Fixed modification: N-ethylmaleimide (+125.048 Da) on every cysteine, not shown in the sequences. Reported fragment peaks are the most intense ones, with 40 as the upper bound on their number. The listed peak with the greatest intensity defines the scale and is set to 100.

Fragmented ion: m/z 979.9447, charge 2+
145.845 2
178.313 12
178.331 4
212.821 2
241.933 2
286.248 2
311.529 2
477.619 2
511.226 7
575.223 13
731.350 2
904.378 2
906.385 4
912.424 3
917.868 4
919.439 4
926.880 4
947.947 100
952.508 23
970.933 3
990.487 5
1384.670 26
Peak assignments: 919.439 = y8, 990.487 = y9, 1384.670 = y13, 575.223 = b4, 511.226 = b4-CH4SO, 947.947 = parent-CH4SO 2+, 970.933 = parent-H2O 2+
Plausible peptides:
#1 [Acetyl]-M[Oxidation]NRDPPAEAPPAYGMQR (prob. 60%)
#2 other (prob. 40%)
Precursor neutral mass: 1957.875 Da

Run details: Organisms in this study: Yarrowia lipolytica and Rhodotorula toruloides. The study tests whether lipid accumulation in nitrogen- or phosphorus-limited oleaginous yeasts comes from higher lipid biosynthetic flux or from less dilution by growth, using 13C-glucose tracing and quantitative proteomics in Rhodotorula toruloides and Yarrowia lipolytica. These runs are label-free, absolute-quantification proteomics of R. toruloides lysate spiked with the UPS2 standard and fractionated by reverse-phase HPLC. Sample details: strain: IFO0880; material: cells; method: label-free data-dependent acquisition, Orbitrap Fusion Lumos. The peptides result from digestion with trypsin. Fragment ions were generated by HCD.